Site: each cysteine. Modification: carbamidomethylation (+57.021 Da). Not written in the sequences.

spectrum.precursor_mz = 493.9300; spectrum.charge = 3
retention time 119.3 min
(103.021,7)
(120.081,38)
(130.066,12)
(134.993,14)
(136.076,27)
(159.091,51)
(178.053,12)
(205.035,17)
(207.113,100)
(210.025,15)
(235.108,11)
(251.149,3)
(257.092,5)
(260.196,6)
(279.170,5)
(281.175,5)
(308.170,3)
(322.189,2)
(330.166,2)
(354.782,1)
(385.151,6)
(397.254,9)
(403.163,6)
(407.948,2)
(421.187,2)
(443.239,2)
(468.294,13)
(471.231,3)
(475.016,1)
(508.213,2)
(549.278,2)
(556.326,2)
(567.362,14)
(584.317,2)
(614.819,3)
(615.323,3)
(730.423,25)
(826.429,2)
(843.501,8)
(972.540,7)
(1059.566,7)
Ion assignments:
- 260.196: y2 +LK
- 397.254: y3 +H
- 468.294: y4 +A
- 567.362: y5 +V
- 730.423: y6 +Y
- 843.501: y7 +I
- 972.540: y8 +E
- 1059.566: y9 +S
- 235.108: b2 +SF
- 421.187: b3 +W
- 508.213: b4 +S
- 614.819: y10-NH3^2+
- 207.113: a2
- 251.149: int. HL
- 308.170: int. VAH
- 322.189: int. AHL
- 330.166: int. SEI
- 385.151: int. WSE-H2O
- 403.163: int. WSE
- 471.231: int. YVAH
- 120.081: imm F
- 136.076: imm Y
- 159.091: imm W
- 615.323: y10-NH3^2+ 13C
Proposed peptide: SFWSEIYVAHLK (confidence 0.90)
PTMs: none
Chemical formula: C72H102N16O18
Monoisotopic mass: 1478.7558 Da
Precursor error: +8.3 ppm
Cleavages seen: 9 of 11
Organism: Caenorhabditis elegans
Neutral mass: 1478.768 Da
Stretches of unproven order: S1-F2, L11-K12

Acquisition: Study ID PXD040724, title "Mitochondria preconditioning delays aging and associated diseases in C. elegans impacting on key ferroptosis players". The sample originates from Caenorhabditis elegans. Sample conditions: material: whole worms; extract: tryptic digest of worm lysate. Digestion protease: trypsin. Note that the instrument was Q Exactive.